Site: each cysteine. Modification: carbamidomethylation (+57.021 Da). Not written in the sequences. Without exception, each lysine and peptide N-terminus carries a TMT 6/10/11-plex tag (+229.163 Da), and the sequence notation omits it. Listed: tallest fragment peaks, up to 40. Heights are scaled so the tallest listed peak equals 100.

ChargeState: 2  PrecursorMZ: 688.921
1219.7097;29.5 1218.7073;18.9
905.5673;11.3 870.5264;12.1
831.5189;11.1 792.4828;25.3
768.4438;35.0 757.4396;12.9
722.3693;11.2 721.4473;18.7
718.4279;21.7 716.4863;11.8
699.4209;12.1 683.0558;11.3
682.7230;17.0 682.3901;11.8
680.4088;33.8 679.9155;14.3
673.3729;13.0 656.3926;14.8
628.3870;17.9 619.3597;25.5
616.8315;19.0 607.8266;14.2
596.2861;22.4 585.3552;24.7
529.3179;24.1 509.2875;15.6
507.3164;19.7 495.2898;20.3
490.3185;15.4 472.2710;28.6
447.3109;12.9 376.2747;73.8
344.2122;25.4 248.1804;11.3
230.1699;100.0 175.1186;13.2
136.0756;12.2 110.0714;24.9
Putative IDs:
* NQLATIMK 0.99
Mods: only the fixed ones | Formula: C55[13C]8H111N13[15N]2O16S | Calculated monoisotopic mass: 1375.8263 Da | Intensity explained: 48% | Backbone bonds with an ion: 7 of 7 | Precursor neutral mass: 1375.827 Da
Marked peaks:
1219.7097;29.5(unassigned) 1218.7073;18.9(unassigned)
905.5673;11.3(y6) 870.5264;12.1(b6)
831.5189;11.1(unassigned) 792.4828;25.3(y5)
768.4438;35.0(unassigned) 757.4396;12.9(b5)
722.3693;11.2(unassigned) 721.4473;18.7(y4)
718.4279;21.7(unassigned) 716.4863;11.8(unassigned)
699.4209;12.1(unassigned) 683.0558;11.3(unassigned)
682.7230;17.0(unassigned) 682.3901;11.8(unassigned)
680.4088;33.8(precursor-NH3^2) 679.9155;14.3(precursor-H2O^2)
673.3729;13.0(unassigned) 656.3926;14.8(b4)
628.3870;17.9(unassigned) 619.3597;25.5(unassigned)
616.8315;19.0(unassigned) 607.8266;14.2(unassigned)
596.2861;22.4(unassigned) 585.3552;24.7(b3)
529.3179;24.1(unassigned) 509.2875;15.6(unassigned)
507.3164;19.7(y2) 495.2898;20.3(unassigned)
490.3185;15.4(unassigned) 472.2710;28.6(b2)
447.3109;12.9(unassigned) 376.2747;73.8(y1)
344.2122;25.4(b1) 248.1804;11.3(unassigned)
230.1699;100.0(cleaved tag) 175.1186;13.2(unassigned)
136.0756;12.2(unassigned) 110.0714;24.9(unassigned)

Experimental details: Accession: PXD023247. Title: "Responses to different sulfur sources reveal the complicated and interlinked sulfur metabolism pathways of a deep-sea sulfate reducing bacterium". Organism of origin: Oceanidesulfovibrio marinus. Sample details: run type: fraction series; strain: CS1; material: cells. The proteins were cleaved with trypsin. MS2 spectra: HCD, acquired on Q Exactive Plus.